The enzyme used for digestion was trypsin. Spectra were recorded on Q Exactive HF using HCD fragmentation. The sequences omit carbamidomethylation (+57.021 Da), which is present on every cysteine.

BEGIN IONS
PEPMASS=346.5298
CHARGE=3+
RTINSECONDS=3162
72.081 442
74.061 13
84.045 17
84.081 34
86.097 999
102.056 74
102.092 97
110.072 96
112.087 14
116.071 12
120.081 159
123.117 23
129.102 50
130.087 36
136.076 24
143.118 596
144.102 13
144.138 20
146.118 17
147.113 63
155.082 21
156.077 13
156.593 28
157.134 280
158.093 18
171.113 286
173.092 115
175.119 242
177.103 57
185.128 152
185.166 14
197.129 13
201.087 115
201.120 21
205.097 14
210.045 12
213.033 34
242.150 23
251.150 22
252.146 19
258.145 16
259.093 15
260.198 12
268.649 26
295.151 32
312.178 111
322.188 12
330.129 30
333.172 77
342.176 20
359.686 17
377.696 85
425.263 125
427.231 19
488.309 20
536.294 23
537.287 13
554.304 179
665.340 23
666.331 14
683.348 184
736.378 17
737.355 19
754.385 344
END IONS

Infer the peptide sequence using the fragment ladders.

The precursor ion (m/z 346.5298, charge 3+) has a neutral mass of 1036.568 Da.

y series, C-terminal end first, starting from the mass of water plus a proton (19.018):
y1 175.119: +156.101 = R
y2 312.178: +137.059 = H
y3 425.263: +113.085 = L/I
y4 554.304: +129.041 = E
y5 683.348: +129.044 = E
y6 754.385: +71.037 = A
The last y ion falls 283.19 short of MH+, which corresponds to a gap, left open

Putting the steps together: [283.19]AEELHR. This is not a full sequence. Mass does not tell L from I, so L stands for either.

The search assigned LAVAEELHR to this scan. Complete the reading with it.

- LAV: calculated 283.190, observed 283.19
Peptide mass: 1036.567 Da (calculated).

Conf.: very strong
What each peak is: 86.097 = Imm-L/I, 143.118 = AV-CO internal, 72.081 = Imm-V, 754.385 = y6, 171.113 = AV internal, 157.134 = a2, 175.119 = y1, 683.348 = y5, 554.304 = y4, 185.128 = b2, 425.263 = y3, 173.092 = AE-CO internal, 201.087 = AE internal, 312.178 = y2, 110.072 = Imm-H, 377.696 = y6^2, 333.172 = y5-H2O^2, 102.056 = Imm-E, 295.151 = y2-NH3, 330.129 = AEE internal, 156.593 = y2^2, 268.649 = y4-H2O^2, 242.150 = AVA internal, 665.340 = y5-H2O, 536.294 = y4-H2O, 251.150 = LH internal, 342.176 = y5^2, 737.355 = y6-NH3, 427.231 = y7^2, 158.093 = y1-NH3, 84.045 = Imm-E-H2O, 736.378 = y6-H2O, 259.093 = EE internal, 112.087 = Imm-R-NH3